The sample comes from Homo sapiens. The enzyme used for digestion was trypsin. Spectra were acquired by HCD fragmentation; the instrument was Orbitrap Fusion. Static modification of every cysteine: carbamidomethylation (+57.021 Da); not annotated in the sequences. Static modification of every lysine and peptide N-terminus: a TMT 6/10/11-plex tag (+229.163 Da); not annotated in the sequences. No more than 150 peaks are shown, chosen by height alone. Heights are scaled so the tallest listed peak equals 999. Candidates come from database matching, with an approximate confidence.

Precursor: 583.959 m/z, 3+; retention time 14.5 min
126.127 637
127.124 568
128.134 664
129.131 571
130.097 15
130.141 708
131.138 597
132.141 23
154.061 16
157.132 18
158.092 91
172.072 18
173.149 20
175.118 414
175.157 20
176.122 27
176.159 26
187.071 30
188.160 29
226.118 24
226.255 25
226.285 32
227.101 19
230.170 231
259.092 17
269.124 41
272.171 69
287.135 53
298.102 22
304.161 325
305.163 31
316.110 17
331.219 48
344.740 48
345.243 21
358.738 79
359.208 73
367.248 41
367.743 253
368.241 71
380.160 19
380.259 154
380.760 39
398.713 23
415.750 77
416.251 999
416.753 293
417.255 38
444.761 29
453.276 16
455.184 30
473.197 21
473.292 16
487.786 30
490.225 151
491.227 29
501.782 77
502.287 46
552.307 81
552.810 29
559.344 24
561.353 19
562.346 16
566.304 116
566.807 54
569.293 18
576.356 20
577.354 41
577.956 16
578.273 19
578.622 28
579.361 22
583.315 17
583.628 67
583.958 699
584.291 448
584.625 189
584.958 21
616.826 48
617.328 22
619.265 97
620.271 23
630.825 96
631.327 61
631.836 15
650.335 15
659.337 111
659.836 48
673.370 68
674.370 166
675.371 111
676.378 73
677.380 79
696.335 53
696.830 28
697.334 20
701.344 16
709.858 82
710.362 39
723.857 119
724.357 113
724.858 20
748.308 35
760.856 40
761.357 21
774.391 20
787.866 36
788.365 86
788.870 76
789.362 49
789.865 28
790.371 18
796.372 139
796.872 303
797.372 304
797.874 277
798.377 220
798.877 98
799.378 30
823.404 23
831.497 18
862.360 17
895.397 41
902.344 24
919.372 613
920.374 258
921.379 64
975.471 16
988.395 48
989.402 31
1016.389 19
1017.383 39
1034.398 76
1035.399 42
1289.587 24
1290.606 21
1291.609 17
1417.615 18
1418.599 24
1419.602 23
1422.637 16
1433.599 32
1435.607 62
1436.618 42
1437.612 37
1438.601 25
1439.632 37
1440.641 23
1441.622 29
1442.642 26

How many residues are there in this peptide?
11 residues.

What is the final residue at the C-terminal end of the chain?
That is arginine (R).

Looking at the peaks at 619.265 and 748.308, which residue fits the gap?
The distance between the peaks is 129.043, which fits the residue mass of glutamate (E), 129.043.

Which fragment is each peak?
y1 +R (175.118); y2 +E (304.161); y4 +GE (490.225); y5 +E (619.265); y6 +E (748.308); y8 +GN (919.372); y9 +N(deam) (1034.398); y10^2+ +K (696.335); b1 +E (359.208); b2^2+ +K (358.738); b3 +N(deam) (831.497); b3^2+ (416.251); b4^2+ +G (444.761); b5^2+ +N (501.782); b6^2+ +E (566.304); b7^2+ +E (630.825); b8^2+ +G (659.337); b9^2+ +E (723.857); y1-NH3 (158.092); y2-NH3 (287.135); y4-NH3 (473.197); y8-NH3 (902.344); y9-H2O (1016.389); b8-H2O^2+ (650.335); a1 (331.219); precursor-H2O^3+ (577.956); precursor^3+ (583.958); int GN (172.072); int EG (187.071); int EE (259.092); int EEG-H2O (298.102); int EEG (316.110); int KN(deam) (473.292); cleaved tag (230.170); reporter (126.127); reporter (127.124); reporter (128.134); reporter (129.131); reporter (130.141); reporter (131.138); reporter isotope (132.141); y1 isotope (176.122); y2 isotope (305.163); b3^2+ isotope (416.753); b3^2+ 2nd isotope (417.255); y4 isotope (491.227); b5^2+ isotope (502.287); b6^2+ isotope (566.807); precursor^3+ isotope (584.291); precursor^3+ 2nd isotope (584.625); precursor^3+ 3rd isotope (584.958); y5 isotope (620.271); b7^2+ isotope (631.327); b8^2+ isotope (659.836); y10^2+ isotope (696.830); y10^2+ 2nd isotope (697.334); b9^2+ isotope (724.357); b9^2+ 2nd isotope (724.858); y8 isotope (920.374); y8 2nd isotope (921.379); y9 isotope (1035.399)

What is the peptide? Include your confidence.
EKN(deam)GNEEGEER (99%)

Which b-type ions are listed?
b1, b2, b3, b4, b5, b6, b7, b8 and b9.